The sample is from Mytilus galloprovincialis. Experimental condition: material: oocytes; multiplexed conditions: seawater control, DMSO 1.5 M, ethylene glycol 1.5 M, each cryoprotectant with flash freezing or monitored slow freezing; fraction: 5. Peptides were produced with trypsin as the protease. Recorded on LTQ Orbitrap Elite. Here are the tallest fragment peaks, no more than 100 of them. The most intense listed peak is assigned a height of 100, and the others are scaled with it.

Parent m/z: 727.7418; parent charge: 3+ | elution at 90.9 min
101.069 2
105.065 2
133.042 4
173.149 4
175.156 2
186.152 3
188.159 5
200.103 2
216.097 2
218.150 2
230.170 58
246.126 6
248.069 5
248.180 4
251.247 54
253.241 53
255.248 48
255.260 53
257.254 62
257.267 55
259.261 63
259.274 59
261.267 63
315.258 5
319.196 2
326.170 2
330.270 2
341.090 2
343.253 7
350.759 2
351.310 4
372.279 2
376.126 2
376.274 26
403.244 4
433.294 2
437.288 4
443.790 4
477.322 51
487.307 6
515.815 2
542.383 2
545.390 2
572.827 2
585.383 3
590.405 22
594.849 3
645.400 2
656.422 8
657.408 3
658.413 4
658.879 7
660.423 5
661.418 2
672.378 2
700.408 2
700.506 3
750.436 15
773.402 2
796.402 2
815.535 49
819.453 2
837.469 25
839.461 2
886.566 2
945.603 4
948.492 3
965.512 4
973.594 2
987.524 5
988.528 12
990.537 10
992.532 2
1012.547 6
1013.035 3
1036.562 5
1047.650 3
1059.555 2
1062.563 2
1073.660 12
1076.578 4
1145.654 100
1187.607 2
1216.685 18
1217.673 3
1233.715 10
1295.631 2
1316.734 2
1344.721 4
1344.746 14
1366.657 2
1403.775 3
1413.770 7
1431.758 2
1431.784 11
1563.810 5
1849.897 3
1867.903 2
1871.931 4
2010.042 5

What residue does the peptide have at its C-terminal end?
Lysine (K).

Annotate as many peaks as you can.
376.274 -> y1 +K(+229.16), 477.322 -> y2 +T, 590.405 -> y3 +I, 750.436 -> y4 +C(+57.02), 837.469 -> y5 +S, 965.512 -> y6 +Q, 1036.562 -> y7 +A, 1295.631 -> y10 +SGD, 343.253 -> b1 +(+229.16)-L, 700.506 -> b2 +K(+229.16), 350.759 -> b2^2+, 815.535 -> b3 +D, 886.566 -> b4 +A, 443.790 -> b4^2+, 973.594 -> b5 +S, 487.307 -> b5^2+, 515.815 -> b6^2+ +G, 1145.654 -> b7 +D, 1216.685 -> b8 +A, 1344.746 -> b9 +Q, 1431.784 -> b10 +S, 796.402 -> b11^2+ +C(+57.02), 819.453 -> y5-18, 948.492 -> y6-17, 1413.770 -> b10-18, 315.258 -> a1, 945.603 -> a5, 1403.775 -> a10, 216.097 -> internal ASG, 376.126 -> internal QSC(+57.02), 101.069 -> immonium Q, 133.042 -> immonium C(cam), 230.170 -> tag ion

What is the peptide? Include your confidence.
(+229.16)-LK(+229.16)DASGDAQSC(+57.02)ITK(+229.16) (confidence 0.99)

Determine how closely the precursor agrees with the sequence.
m/z calculated: 727.7433. Resulting error: -2.0 ppm.